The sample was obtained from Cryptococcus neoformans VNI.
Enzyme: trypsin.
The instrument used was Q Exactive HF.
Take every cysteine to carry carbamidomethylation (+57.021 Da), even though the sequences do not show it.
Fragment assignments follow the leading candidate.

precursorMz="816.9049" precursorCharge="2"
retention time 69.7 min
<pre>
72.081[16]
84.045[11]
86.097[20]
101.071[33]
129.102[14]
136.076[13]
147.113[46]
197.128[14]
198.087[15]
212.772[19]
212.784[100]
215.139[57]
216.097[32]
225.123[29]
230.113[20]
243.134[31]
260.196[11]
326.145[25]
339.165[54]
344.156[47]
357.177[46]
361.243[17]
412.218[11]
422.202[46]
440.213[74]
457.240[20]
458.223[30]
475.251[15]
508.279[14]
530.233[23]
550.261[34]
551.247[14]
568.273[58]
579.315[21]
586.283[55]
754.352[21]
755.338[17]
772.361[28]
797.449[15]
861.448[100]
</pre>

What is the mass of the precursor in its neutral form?
1631.795 Da, the result of (m/z minus 1.00728) times 2.

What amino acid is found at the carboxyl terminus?
Lysine, K.

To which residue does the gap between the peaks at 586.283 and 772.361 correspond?
Here the gap is 186.078, a match for tryptophan (W) with its residue mass of 186.079.

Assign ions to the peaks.
y1 +K 147.113, y2 +L 260.196, y3 +T 361.243, y4 +M(+15.99) 508.279, y5 +A 579.315, y8 +PGQ 861.448, b2 +EI 243.134, b3 +N 357.177, b4 +T 458.223, b5 +Q 586.283, b6 +W 772.361, y1-H2O 129.102, y8-CH4SO 797.449, b2-H2O 225.123, b3-H2O 339.165, b4-H2O 440.213, b5-H2O 568.273, b6-H2O 754.352, b6-NH3 755.338, a2 215.139, internal NT-H2O 198.087, internal NT 216.097, internal TQ 230.113, internal NTQ-H2O 326.145, internal NTQ 344.156, internal INTQ 457.240, internal NTQW 530.233, immonium E-H2O 84.045, immonium L/I 86.097, immonium Q 101.071

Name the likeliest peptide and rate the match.
EINTQWPGQAM(+15.99)TLK
Match confidence: secure

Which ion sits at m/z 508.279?
m/z 508.279 is assigned as y4, that is, the last 4 residues (MTLK), charge 1+.

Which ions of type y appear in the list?
y1, y2, y3, y4, y5 and y8.

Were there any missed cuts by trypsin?
There are none.